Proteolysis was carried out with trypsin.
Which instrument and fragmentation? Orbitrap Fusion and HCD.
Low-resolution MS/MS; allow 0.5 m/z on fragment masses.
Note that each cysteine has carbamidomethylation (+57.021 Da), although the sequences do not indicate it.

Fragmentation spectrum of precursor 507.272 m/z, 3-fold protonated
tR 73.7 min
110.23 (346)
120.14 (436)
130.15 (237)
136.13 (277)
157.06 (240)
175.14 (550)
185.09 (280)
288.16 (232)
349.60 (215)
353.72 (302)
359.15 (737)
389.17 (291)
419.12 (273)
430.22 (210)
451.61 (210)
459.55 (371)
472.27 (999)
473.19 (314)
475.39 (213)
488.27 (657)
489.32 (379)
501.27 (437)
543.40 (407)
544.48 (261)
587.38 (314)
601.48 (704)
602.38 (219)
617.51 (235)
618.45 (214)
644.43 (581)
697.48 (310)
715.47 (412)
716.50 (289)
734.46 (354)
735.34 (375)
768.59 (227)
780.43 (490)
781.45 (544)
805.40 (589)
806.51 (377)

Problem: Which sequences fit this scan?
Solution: ERDWFAATALALR (secure, 99%)

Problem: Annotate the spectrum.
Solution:
* 472.27 = y4
* 359.15 = y3
* 805.40 = b6
* 644.43 = y6
* 175.14 = y1
* 501.27 = p-H2O^3
* 120.14 = F immonium
* 715.47 = y7
* 543.40 = y5
* 806.51 = b6 M+1
* 734.46 = b5
* 473.19 = y4 M+1
* 587.38 = b4
* 157.06 = y1-H2O
* 288.16 = y2

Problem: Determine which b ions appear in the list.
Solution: b4, b5 and b6.

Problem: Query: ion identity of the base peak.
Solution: The peak at m/z 472.27 comes from y4, that is, the last 4 residues (LALR), charge 1+.

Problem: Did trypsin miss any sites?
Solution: The count is 1, after R2.